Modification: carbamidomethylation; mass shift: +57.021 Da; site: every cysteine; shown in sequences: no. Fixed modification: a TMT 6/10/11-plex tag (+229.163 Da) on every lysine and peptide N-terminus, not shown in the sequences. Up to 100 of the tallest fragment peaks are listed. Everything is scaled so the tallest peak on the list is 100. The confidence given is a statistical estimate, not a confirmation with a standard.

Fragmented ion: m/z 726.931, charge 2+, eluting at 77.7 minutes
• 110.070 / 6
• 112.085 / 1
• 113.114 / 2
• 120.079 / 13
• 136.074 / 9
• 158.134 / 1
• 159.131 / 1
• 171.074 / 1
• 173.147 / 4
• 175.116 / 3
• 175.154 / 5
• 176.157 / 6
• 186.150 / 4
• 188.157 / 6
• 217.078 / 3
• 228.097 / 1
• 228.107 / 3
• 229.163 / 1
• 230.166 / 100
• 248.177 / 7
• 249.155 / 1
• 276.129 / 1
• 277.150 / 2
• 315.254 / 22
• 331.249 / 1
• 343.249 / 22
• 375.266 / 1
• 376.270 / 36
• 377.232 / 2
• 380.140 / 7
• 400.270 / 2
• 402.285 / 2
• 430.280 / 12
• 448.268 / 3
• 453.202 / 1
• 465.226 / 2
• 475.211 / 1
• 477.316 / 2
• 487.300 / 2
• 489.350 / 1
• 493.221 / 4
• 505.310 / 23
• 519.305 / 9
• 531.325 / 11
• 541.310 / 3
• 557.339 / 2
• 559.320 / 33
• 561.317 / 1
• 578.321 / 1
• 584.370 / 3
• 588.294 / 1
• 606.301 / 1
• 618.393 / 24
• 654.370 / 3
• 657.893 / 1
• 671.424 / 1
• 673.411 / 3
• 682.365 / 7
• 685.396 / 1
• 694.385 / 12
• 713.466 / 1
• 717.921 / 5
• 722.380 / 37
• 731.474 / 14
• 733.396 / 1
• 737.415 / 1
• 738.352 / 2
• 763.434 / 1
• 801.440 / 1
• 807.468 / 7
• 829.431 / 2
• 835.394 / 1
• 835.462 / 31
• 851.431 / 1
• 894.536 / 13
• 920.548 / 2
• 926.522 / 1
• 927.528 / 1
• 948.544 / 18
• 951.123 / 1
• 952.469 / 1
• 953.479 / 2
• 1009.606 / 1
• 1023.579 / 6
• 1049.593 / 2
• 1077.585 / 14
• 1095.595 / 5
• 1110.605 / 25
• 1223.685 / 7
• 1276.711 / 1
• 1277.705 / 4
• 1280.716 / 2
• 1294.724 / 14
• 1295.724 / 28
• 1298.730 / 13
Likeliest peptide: ISEYLLEK
Match confidence: almost certain
Next best: n/a
Elemental formula: C62[13C]8H115N11[15N]2O19 | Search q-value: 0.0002 | Measured neutral mass: 1451.847 Da | Residues the ladder does not order: none
Fragment ions: 136.07 immonium Y, 217.08 int(SE), 230.17 tag ion, 249.16 int(YL-CO), 277.15 int(YL), 315.25 a1, 343.25 b1, 376.27 y1, 380.14 int(SEY), 402.29 a2, 430.28 b2, 487.30 y2-H2O, 493.22 int(SEYL), 505.31 y2, 531.33 a3, 541.31 b3-H2O, 559.32 b3, 618.39 y3, 694.39 a4, 713.47 y4-H2O, 717.92 precursor-H2O^2, 722.38 b4, 731.47 y4, 807.47 a5, 835.46 b5, 894.54 y5, 920.55 a6, 948.54 b6, 1023.58 y6, 1049.59 a7, 1077.59 b7, 1110.61 y7

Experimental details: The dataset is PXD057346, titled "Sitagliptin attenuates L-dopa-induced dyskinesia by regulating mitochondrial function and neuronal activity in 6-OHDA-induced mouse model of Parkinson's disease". Species of origin: Mus musculus. Digestion enzyme: trypsin. Fragmentation by HCD; spectra measured on Orbitrap Exploris 240.